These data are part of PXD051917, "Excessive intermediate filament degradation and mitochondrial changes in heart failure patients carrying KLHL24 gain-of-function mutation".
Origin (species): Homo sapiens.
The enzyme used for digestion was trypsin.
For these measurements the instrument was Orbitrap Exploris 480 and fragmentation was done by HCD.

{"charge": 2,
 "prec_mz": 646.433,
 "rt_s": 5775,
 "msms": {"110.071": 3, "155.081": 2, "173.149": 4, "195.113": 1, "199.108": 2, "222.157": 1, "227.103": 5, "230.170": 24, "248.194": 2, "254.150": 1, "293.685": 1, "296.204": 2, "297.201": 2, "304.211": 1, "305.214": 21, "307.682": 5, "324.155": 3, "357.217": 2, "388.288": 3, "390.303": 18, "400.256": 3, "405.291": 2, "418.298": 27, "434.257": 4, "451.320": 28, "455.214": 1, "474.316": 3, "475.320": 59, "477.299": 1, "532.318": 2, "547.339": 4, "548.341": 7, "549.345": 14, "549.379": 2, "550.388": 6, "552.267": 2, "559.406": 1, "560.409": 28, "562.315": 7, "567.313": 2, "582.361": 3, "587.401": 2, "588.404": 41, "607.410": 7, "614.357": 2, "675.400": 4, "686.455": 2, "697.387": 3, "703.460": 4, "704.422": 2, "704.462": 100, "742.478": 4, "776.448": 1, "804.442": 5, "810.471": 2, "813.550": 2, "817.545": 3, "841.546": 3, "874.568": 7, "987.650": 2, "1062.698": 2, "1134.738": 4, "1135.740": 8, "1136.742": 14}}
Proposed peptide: [TMTpro]-IGIPGVK[TMTpro], probability 99%
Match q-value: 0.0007; Protein: Neuroblast differentiation-associated protein AHNAK (AHNAK, Q09666); Residues: 5241-5247; Observed mass: 1290.851 Da
Peak identities:
y1 451.320
y2 550.388
y3 607.410
y4 704.462
y5 817.545
y6 874.568
b1 418.298
b2 475.320
b3 588.404
b5 742.478
b6 841.546
y4-H2O 686.455
a1 390.303
a3 560.409
a6 813.550
internal-PG 155.081
internal-PGV 254.150
tag ion 305.214
Looks chimeric with: [TMTpro]-EQLEPPEIDMK[TMTpro] (3+, m/z 646.36): b2 562.315, y2 582.361, b3 675.400, y3 697.387, b4 804.442, y4 810.471